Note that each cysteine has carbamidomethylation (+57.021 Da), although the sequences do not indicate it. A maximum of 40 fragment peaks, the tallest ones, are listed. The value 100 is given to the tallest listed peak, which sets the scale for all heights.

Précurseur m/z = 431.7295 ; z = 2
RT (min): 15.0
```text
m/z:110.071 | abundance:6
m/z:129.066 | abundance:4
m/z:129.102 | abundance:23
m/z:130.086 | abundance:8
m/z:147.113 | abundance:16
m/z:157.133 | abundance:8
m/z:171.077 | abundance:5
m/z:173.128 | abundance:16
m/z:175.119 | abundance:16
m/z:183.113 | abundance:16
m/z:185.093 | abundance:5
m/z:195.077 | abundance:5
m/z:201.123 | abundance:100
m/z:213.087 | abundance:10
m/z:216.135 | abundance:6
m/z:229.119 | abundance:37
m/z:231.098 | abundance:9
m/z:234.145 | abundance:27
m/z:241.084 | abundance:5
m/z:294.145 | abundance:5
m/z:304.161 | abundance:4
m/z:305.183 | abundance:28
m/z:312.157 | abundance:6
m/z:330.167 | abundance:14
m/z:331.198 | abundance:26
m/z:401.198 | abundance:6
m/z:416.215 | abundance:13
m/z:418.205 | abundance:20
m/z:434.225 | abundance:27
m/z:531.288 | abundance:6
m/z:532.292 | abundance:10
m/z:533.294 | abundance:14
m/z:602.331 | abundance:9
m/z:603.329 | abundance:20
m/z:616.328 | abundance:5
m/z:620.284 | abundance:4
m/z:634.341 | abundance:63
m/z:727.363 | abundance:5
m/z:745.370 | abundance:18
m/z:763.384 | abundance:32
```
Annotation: 129.102 is y1-H2O, 130.086 is y1-NH3, 147.113 is y1, 185.093 is PS internal, 201.123 is a2, 213.087 is ET-H2O internal, 216.135 is y2-H2O, 229.119 is b2, 231.098 is ET internal, 234.145 is y2, 312.157 is b3-H2O, 330.167 is b3, 331.198 is y3, 533.294 is y5, 616.328 is y6-H2O, 634.341 is y6, 745.370 is y7-H2O, 763.384 is y7
What it could be:
1) VETTTPSK (99%)
PTMs: none
Molecular formula: C36H63N9O15
Share of listed intensity explained: 64%
Observed mass: 861.444 Da
Termini: one end was not made by the enzyme
Stretches of unproven order: none

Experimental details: The sample material stems from Homo sapiens. Protein cleavage by trypsin. Fragmentation | HCD.